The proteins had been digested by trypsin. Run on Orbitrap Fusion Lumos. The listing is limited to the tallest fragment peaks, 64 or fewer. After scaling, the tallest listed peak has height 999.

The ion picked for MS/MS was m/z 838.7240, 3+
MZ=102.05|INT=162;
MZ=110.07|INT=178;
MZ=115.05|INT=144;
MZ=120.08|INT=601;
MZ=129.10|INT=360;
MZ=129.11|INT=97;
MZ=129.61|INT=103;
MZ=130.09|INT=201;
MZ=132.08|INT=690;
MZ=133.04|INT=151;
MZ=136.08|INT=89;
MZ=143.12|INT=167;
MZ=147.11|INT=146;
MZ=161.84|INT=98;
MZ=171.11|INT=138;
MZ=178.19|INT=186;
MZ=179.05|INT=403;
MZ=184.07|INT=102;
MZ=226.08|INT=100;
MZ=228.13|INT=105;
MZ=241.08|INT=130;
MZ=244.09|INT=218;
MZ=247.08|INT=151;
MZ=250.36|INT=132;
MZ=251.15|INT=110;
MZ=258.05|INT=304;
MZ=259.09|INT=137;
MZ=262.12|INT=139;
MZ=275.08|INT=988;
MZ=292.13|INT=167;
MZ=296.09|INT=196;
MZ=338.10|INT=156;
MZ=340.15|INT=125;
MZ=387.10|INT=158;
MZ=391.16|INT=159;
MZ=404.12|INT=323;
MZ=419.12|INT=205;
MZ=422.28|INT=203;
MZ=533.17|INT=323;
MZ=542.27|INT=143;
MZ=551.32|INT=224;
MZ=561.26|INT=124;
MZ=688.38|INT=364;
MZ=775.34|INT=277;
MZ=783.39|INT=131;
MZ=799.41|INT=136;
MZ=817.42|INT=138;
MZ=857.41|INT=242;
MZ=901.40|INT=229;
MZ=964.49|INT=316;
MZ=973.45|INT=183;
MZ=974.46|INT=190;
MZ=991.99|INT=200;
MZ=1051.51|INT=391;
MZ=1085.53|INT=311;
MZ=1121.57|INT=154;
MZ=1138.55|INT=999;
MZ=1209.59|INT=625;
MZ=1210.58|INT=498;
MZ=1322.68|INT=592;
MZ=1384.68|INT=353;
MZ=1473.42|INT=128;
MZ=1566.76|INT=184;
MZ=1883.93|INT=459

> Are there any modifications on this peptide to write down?
Yes. Modification(s): carbamidomethylation on C2.

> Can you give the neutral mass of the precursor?
By the relation M = (m/z − 1.00728) × 3, M is 2513.150 Da.

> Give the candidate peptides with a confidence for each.
NC[Carbamidomethyl]EEVGLFNELASSFEHEFKK [confident]

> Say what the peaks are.
147.11 (y1) | 422.28 (y3) | 551.32 (y4) | 688.38 (y5) | 817.42 (y6) | 964.49 (y7) | 1051.51 (y8) | 1138.55 (y9) | 1209.59 (y10) | 1322.68 (y11) | 783.39 (y13++) | 275.08 (b2) | 404.12 (b3) | 533.17 (b4) | 129.10 (y1-H2O) | 130.09 (y1-NH3) | 799.41 (y6-H2O) | 258.05 (b2-NH3) | 387.10 (b3-NH3) | 247.08 (a2) | 143.12 (internal-GL-CO) | 171.11 (internal-GL) | 226.08 (internal-NE-H2O) | 241.08 (internal-EE-H2O) | 244.09 (internal-NE) | 259.09 (internal-EE) | 262.12 (internal-FN) | 391.16 (internal-FNE) | 419.12 (internal-C[Carbamidomethyl]EE) | 542.27 (internal-HEFK) | 102.05 (immonium E) | 110.07 (immonium H) | 120.08 (immonium F) | 133.04 (immonium C(cam))

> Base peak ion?
The identity of the m/z 1138.55 peak is y9: the last 9 residues (SSFEHEFKK), charge 1+.

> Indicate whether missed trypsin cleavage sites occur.
1; cleavage was missed after K20.